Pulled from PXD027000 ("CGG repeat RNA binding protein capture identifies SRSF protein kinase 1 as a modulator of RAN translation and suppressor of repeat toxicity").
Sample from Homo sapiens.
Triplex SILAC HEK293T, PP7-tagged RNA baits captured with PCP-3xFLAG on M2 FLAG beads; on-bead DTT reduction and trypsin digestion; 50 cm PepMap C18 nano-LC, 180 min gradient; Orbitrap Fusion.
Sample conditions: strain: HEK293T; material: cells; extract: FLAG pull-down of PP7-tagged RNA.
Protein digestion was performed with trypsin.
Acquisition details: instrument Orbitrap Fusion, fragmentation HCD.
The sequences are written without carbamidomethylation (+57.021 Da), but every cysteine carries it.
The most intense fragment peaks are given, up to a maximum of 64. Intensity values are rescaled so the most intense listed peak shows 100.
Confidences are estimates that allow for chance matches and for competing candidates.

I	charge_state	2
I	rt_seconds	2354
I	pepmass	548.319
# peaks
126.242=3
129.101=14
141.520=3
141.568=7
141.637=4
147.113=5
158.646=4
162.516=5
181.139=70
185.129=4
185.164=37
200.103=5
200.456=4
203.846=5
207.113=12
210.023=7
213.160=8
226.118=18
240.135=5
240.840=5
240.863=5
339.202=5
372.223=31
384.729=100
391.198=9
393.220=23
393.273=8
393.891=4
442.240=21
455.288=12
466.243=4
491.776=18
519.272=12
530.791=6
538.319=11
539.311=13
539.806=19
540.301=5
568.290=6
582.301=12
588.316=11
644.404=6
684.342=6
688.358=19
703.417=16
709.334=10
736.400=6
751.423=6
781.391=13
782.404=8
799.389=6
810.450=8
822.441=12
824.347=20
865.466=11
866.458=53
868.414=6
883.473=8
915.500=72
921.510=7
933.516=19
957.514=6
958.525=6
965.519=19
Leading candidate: IVDNVR[+6.0201]PDR[+6.0201] [0.99]
Modified residues: a heavy SILAC label on R6 and a heavy SILAC label on R9; Theoretical neutral mass: 1094.6235 Da; Share of listed intensity explained: 56%; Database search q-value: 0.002; Protein match: Probable ATP-dependent RNA helicase DDX46 (DDX46, Q7L014); Protein positions: 546-554; Taxon: Homo sapiens; Order taken from the database: N4-R6, P7-D8
Assignments: y1 = 181.139, a2 = 185.164, b2 = 213.160, y6 2+ = 384.729, y3 = 393.220, y7 2+ = 442.240, y8 2+ = 491.776, y4-NH3 = 538.319, prec-H2O 2+ = 539.311, prec-NH3 2+ = 539.806, b6 = 703.417, y6-NH3 = 751.423, y7-H2O = 865.466, y7-NH3 = 866.458, y7 = 883.473, b8 = 915.500, y8-NH3 = 965.519